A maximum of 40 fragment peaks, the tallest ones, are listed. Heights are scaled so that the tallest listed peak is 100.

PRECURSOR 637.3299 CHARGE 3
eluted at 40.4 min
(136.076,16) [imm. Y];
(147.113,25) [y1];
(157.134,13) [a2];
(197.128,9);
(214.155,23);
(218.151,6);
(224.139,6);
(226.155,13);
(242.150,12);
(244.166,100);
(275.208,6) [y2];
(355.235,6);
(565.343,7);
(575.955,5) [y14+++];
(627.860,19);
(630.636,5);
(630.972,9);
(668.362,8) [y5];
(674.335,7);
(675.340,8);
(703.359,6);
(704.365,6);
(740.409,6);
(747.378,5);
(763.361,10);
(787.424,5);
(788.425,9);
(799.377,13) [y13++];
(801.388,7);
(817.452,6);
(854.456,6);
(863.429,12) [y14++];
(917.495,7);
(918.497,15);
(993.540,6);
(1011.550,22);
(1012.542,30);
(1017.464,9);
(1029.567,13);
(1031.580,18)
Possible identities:
* ALKDSYAAYMKYTEKK | 90%
Monoisotopic mass: 1908.9655 Da
Mass error: +1.2 ppm
Explained intensity: 19%
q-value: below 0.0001
Protein: Imm downregulated 23 (Esi_0085_0010, D7G7Q2)
Taxon: Ectocarpus siliculosus
Neutral mass: 1908.968 Da
Residues whose order the peaks leave open: A1-L2, D4-K11, Y12-E14

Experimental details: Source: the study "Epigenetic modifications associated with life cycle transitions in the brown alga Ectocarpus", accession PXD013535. Species of origin: Ectocarpus siliculosus. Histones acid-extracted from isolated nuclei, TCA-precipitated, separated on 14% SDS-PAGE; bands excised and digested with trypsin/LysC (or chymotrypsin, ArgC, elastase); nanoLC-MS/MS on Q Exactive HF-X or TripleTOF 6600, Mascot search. Sample details: strain: Ec32; material: histones from isolated nuclei; extract: acid-extracted histones, SDS-PAGE gel band, protease digest. Proteolysis: trypsin. Spectra were recorded on Q Exactive HF-X using HCD fragmentation.